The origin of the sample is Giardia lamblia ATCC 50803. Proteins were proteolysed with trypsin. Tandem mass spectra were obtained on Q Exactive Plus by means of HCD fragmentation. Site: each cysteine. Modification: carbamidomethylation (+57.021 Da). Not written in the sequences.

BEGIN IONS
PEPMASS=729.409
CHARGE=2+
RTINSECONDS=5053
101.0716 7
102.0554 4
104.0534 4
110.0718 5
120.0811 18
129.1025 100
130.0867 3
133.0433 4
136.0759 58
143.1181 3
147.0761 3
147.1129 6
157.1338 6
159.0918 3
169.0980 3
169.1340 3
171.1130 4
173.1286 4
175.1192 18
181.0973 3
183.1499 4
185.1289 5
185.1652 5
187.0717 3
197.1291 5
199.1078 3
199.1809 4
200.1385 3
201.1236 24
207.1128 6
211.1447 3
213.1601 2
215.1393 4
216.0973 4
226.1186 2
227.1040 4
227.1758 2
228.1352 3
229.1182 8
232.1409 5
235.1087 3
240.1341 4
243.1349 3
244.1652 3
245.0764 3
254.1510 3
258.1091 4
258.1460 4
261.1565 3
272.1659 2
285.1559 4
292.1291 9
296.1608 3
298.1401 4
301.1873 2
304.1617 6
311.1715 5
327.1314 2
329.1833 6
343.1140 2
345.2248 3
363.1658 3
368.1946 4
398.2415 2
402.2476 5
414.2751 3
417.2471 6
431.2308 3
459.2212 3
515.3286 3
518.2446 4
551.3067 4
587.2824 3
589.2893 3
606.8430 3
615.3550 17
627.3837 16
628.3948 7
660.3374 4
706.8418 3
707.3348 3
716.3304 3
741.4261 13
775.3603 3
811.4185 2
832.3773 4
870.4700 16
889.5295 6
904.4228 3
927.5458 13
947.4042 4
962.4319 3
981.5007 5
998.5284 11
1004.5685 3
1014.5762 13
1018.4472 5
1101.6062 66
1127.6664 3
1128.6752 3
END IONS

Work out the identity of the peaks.
175.1192 y1
232.1409 y2
345.2248 y3
402.2476 y4
515.3286 y5
889.5295 y8
1101.6062 y10
551.3067 y10++
615.3550 y11++
229.1182 b2
606.8430 y11-NH3++
201.1236 a2
228.1352 int. GLG
327.1314 int. PDN
587.2824 int. PDNFL
120.0811 imm F

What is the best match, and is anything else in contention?
DIKPDNFLIGLGR (99%)

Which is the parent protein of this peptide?
non-specific serine/threonine protein kinase (GL50803_007537, A8BYV1, Giardia intestinalis), residues 129 to 141.

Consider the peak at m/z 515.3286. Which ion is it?
For m/z 515.3286, the assignment is y5: the last 5 residues (IGLGR), charge 1+.

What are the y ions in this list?
y1, y2, y3, y4, y5, y8, y10 and y11.